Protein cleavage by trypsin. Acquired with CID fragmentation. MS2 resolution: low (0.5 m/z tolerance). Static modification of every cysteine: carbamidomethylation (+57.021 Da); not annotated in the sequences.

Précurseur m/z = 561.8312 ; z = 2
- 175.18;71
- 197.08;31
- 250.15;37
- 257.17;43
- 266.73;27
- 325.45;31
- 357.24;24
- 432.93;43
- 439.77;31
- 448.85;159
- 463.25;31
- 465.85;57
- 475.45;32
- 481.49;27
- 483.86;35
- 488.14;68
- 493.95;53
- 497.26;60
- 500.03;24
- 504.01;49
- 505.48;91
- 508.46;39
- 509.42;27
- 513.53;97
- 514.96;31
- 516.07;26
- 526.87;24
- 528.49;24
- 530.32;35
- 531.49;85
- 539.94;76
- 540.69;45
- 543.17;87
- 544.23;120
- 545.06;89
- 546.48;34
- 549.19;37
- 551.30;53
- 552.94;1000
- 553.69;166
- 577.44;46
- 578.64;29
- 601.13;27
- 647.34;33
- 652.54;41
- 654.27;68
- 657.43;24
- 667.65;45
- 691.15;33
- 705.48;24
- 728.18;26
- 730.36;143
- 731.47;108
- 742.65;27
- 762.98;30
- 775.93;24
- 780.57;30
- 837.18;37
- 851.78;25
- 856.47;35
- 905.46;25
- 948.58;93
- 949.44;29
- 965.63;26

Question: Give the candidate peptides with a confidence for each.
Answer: EEK(+6)PAVAAAPK(+6)
Conf.: 0.98

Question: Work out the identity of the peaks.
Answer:
- 250.15: y2 +PK(+6)
- 463.25: y5 +AAA
- 730.36: y8 +PAV
- 543.17: b5-18
- 544.23: b5-17
- 856.47: b9-17
- 552.94: precursor-18^2+